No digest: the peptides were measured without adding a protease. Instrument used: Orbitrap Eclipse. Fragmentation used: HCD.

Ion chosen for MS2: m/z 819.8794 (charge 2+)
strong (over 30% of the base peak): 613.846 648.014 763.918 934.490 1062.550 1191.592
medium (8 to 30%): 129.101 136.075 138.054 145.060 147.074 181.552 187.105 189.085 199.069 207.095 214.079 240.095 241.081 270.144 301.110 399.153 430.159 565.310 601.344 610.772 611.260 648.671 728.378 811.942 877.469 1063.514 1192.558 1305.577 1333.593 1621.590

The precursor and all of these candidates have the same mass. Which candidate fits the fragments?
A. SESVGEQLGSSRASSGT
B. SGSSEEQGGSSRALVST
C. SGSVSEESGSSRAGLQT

B, namely SGSSEEQGGSSRALVST. For the b and y ions, the match counts are 0 for A, 7 for B and 2 for C.

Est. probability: 99%
Fragment assignments: 207.095: y2 +ST, 877.469: y9, 934.490: y10 +G, 1062.550: y11 +Q, 1191.592: y12 +E, 145.060: b2 +SG, 1333.593: b14, 189.085: y2-H2O, 214.079: b3-H2O, 301.110: b4-H2O, 430.159: b5-H2O, 187.105: internal-VS